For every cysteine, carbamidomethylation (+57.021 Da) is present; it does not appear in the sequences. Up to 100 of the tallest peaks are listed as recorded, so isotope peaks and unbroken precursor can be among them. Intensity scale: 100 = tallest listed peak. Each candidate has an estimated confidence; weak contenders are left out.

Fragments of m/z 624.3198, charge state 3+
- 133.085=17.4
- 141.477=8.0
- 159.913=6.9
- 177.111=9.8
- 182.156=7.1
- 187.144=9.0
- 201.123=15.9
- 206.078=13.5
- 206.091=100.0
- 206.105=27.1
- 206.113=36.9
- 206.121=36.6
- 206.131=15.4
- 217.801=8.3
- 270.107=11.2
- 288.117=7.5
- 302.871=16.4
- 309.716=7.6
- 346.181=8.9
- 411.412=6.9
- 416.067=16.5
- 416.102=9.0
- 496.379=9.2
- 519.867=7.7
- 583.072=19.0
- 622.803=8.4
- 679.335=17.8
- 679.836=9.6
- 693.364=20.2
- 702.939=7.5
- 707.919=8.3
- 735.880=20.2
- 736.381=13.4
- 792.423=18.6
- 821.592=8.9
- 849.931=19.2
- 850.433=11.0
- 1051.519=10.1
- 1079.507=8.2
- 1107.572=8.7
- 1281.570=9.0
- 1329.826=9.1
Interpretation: ATDLLLDDSLVSLFGNR and a sodium ion in place of a proton (+21.982 Da), position not fixed by the fragments
Confidence: 90%
From protein: Peroxiredoxin-5, mitochondrial (Prdx5, P99029) | Protein positions: 156-172 | Observed mass: 1869.938 Da
Matched peaks: b3-H2O = 270.107, b3 = 288.117, y3 = 346.181, y12 2+ = 679.335, y12 2+ M+1 = 679.836, y6 = 693.364, y13 2+ = 735.880, y13 2+ M+1 = 736.381, y7 = 792.423, y15 2+ = 849.931, y15 2+ M+1 = 850.433, a10 = 1051.519, b10 = 1079.507, y10 = 1107.572

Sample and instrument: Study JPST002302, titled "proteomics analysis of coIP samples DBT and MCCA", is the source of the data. The analysed material came from Mus musculus. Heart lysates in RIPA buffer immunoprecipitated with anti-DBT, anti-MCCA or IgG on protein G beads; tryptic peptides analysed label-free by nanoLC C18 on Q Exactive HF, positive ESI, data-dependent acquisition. Sample details: genotype: wild type; treatment: anti-MCCA antibody pull-down. The digesting enzyme was trypsin. The fragments were produced by HCD.